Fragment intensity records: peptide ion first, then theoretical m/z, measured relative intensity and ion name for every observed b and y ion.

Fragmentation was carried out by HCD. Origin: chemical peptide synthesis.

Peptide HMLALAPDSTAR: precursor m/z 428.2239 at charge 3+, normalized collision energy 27
175.119	8	y1+
246.156	2	y2+
269.107	18	b2+
323.661	100	y6++
347.204	4	y3+
359.180	3	y7++
382.191	9	b3+
434.236	51	y4+
453.228	49	b4+
549.263	58	y5+
566.312	51	b5+
637.349	23	b6+
646.315	83	y6+
717.353	5	y7+

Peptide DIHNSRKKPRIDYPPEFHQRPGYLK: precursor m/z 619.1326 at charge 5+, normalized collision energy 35
147.113	100	y1+
229.118	7	b2+
260.197	21	y2+
366.177	14	b3+
411.571	32	b10+++
449.265	7	b11+++
487.608	35	b12+++
490.275	5	b8++
499.780	16	y8++
541.962	11	b13+++
573.314	24	y9++
574.313	28	b14+++
577.334	11	y5+
616.852	61	b10++
637.836	8	y10++
686.362	16	y11++
730.908	37	b12++
734.888	23	y12++
744.387	7	b18+++
812.439	30	b13++
816.420	11	y13++
851.448	19	b7+
860.966	11	b14++
861.494	35	y7+
974.013	28	b16++
998.553	12	y8+

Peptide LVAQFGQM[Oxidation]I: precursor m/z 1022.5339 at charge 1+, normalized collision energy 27
213.160	18	b2+
279.137	47	y2+
284.197	7	b3+
407.196	23	y3+
412.255	29	b4+
464.217	25	y4+
559.324	38	b5+
611.286	100	y5+
616.345	14	b6+
739.344	29	y6+
744.404	31	b7+
810.381	42	y7+
891.439	24	b8+
909.450	3	y8+

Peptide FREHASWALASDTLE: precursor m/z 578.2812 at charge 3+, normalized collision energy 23
148.060	69	y1+
261.145	20	y2+
362.192	1	y3+
364.677	1	b6++
457.717	2	b7++
477.219	1	y4+
493.236	10	b8++
549.778	14	b9++
564.251	1	y5+
570.278	2	b4+
585.296	25	b10++
628.812	9	b11++
641.315	2	b5+
686.326	43	b12++
715.333	9	y13++
728.347	51	b6+
736.849	100	b13++
748.372	1	y7+
793.384	27	y14++
793.392	27	b14++
914.427	1	b7+
985.464	2	b8+
1098.548	2	b9+
1169.585	2	b10+

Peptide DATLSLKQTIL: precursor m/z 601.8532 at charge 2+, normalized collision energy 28
132.102	45	y1+
187.071	27	b2+
245.186	25	y2+
288.119	50	b3+
401.203	9	b4+
474.292	5	y4+
479.764	32	b9++
488.235	9	b5+
536.306	3	b10++
601.319	16	b6+
602.387	23	y5+
715.471	11	y6+
729.414	7	b7+
802.503	45	y7+
857.473	24	b8+
915.587	15	y8+
958.520	100	b9+
1016.635	6	y9+
1071.604	12	b10+

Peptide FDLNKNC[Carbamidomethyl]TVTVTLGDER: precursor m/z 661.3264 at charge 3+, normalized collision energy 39
175.119	66	y1+
263.103	35	b2+
304.162	100	y2+
376.187	8	b3+
419.188	5	y3+
476.210	30	y4+
490.230	6	b4+
589.294	24	y5+
618.325	3	b5+
625.806	3	y11++
690.342	52	y6+
732.367	10	b6+
789.410	21	y7+
890.458	37	y8+
989.526	7	y9+
993.446	5	b8+

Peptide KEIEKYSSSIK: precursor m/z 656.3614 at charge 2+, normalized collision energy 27
147.113	52	y1+
258.145	18	b2+
371.229	19	b3+
434.261	15	y4+
500.271	15	b4+
521.293	21	y5+
527.793	20	y9++
583.309	35	b10++
592.314	66	y10++
684.356	52	y6+
791.430	15	b6+
812.451	33	y7+
878.462	13	b7+
941.494	48	y8+
1052.526	14	b9+
1054.578	100	y9+
1165.610	40	b10+
1183.620	71	y10+